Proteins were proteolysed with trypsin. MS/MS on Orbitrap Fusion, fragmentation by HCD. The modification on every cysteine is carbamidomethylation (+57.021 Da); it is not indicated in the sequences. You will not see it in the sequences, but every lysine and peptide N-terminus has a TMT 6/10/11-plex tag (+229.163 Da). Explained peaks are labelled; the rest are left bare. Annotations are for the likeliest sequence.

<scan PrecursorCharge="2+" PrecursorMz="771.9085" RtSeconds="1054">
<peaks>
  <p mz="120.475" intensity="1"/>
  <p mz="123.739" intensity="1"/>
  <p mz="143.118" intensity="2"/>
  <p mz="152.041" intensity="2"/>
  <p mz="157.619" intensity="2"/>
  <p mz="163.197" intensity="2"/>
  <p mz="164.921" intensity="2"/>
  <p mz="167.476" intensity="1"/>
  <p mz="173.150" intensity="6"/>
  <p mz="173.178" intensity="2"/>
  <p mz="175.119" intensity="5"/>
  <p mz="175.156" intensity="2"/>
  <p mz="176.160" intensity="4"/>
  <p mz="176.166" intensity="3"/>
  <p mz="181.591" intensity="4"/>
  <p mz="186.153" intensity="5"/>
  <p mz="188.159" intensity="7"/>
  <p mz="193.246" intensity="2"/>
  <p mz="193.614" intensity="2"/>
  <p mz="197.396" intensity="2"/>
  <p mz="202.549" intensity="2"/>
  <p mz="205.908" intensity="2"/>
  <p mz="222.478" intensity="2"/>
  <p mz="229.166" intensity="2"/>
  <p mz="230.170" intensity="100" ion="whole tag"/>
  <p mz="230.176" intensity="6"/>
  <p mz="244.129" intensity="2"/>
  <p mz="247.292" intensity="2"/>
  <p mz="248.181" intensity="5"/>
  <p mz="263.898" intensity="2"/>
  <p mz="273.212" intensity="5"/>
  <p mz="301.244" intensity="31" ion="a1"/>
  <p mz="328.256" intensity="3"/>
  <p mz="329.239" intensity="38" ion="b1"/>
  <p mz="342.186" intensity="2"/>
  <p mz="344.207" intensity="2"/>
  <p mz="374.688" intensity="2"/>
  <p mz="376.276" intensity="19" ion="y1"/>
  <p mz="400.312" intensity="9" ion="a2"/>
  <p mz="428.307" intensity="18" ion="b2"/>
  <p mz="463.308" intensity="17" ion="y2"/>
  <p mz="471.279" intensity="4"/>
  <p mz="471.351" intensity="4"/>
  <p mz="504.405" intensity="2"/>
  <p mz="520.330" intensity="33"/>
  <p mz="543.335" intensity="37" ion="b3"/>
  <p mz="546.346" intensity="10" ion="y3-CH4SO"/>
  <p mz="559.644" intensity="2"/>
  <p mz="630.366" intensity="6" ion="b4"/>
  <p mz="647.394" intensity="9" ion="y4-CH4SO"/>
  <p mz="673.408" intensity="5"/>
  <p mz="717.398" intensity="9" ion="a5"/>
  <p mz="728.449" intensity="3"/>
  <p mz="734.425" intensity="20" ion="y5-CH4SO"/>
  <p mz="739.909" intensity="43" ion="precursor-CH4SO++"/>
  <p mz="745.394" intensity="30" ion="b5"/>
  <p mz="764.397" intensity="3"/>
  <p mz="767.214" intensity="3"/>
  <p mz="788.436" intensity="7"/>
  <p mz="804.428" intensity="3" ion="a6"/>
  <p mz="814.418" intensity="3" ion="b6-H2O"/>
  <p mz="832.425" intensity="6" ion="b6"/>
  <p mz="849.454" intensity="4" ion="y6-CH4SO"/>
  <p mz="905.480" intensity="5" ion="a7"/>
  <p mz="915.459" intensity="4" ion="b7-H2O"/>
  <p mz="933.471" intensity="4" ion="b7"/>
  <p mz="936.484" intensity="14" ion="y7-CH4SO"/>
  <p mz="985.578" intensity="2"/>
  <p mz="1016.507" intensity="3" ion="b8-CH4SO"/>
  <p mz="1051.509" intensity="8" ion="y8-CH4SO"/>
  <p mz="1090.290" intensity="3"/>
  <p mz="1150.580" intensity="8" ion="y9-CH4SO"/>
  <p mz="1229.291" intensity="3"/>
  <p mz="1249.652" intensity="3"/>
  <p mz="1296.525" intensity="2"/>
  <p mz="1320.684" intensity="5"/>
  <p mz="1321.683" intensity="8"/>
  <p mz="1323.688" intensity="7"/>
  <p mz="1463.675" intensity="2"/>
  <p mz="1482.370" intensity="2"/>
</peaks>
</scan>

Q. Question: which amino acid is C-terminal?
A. K (lysine).

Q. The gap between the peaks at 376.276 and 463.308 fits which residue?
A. The step is 87.032; serine (S) has residue mass 87.032 and matches it.

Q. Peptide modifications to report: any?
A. Yes, this peptide has oxidation on M8.

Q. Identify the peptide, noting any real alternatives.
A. VVDSDSTM[+15.9949]SK (confident, 99%)

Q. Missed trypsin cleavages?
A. No missed sites.

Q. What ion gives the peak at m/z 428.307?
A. For m/z 428.307, the assignment is b2: the first 2 residues (VV), charge 1+.

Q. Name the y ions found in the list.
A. y1 and y2.

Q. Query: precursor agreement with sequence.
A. The expected m/z is 771.9079, making the error +0.8 ppm.